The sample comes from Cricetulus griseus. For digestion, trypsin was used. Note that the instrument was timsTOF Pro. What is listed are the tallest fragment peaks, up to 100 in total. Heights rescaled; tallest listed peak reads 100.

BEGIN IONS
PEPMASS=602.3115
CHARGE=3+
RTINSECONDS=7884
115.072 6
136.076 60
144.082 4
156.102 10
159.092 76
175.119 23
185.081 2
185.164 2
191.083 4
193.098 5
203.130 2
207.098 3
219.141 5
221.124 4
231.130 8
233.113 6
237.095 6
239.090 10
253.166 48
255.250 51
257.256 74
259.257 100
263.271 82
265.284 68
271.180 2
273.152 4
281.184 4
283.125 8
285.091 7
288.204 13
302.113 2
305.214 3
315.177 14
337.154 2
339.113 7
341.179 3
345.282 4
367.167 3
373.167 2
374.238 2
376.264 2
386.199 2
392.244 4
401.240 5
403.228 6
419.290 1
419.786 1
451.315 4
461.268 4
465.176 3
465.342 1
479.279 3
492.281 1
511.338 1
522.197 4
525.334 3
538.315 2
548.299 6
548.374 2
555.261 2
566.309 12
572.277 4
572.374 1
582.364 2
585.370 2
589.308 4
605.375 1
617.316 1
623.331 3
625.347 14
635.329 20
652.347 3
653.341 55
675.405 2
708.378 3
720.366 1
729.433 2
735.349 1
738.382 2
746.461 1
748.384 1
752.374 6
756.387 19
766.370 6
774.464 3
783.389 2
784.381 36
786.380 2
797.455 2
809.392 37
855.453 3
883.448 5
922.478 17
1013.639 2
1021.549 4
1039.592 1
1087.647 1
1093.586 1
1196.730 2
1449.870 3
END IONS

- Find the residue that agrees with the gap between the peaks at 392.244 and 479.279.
  The residue matching the gap of 87.035 is serine (S), residue mass 87.032.

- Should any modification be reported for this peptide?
  Yes. Modification entry: a TMTpro tag on the N-terminus.

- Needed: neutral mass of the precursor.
  Taking the proton mass 1.00728 off the m/z and then multiplying by 3 gives 1803.913 Da.

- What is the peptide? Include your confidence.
  (tmtpro)-SSSSMVLGYWDIR
P(correct): 0.99

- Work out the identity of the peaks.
  - y1, 175.12
- y2, 288.20
- y3, 403.23
- y4, 589.31
- y5, 752.37
- y6, 809.39
- y7, 922.48
- y8, 1021.55
- b1, 392.24
- b2, 479.28
- b3, 566.31
- b4, 653.34
- b5, 784.38
- b6, 883.45
- y2-NH3, 271.18
- y3-NH3, 386.20
- y4-NH3, 572.28
- y5-NH3, 735.35
- b2-H2O, 461.27
- b3-H2O, 548.30
- b4-H2O, 635.33
- b5-H2O, 766.37
- a3, 538.32
- a4, 625.35
- a5, 756.39
- a6, 855.45
- int YWD, 465.18
- int GYWD, 522.20
- immonium Y, 136.08
- immonium W, 159.09
- intact tag, 305.21